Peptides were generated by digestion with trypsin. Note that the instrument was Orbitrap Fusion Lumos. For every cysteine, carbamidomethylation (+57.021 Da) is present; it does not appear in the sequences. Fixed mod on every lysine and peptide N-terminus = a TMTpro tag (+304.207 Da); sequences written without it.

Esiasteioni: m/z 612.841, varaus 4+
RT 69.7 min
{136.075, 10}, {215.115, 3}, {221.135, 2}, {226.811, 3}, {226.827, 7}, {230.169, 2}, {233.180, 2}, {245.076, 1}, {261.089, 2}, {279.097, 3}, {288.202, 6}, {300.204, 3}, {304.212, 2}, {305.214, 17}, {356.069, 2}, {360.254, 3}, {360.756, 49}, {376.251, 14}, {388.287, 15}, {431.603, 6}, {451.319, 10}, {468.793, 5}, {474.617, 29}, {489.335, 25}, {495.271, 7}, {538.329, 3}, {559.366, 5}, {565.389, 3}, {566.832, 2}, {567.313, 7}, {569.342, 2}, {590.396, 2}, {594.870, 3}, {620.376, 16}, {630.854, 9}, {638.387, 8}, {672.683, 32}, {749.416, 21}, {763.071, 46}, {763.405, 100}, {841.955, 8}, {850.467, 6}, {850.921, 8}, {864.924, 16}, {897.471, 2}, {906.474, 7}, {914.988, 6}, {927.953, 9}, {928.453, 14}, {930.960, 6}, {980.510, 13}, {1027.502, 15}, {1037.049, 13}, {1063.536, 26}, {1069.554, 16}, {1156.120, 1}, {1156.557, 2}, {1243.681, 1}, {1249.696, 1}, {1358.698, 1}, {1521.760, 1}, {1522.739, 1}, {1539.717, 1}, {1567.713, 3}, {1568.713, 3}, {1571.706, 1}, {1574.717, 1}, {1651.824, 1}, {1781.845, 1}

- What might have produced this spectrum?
  ALMEYDESLRSELRK 0.99

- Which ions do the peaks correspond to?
  Y immonium	136.08
internal DE	245.08
internal ME	261.09
internal YD	279.10
y2^2+	304.21
tag ion	305.21
y3^2+	360.76
b1	376.25
y8^3+	431.60
y1	451.32
y5^2+	468.79
y9^3+	474.62
b2	489.34
y6-NH3^2+	538.33
y11^3+	567.31
y2-NH3	590.40
y7-NH3^2+	594.87
b3	620.38
y8-NH3^2+	638.39
b4	749.42
y11-NH3^2+	841.96
y11^2+	850.47
b12^2+	864.92
y12-NH3^2+	906.47
y12^2+	914.99
y13^2+	980.51
b6	1027.50
y14^2+	1037.05
b7	1156.56

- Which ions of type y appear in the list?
  y1, y2, y3, y5, y8, y9, y11, y12, y13 and y14.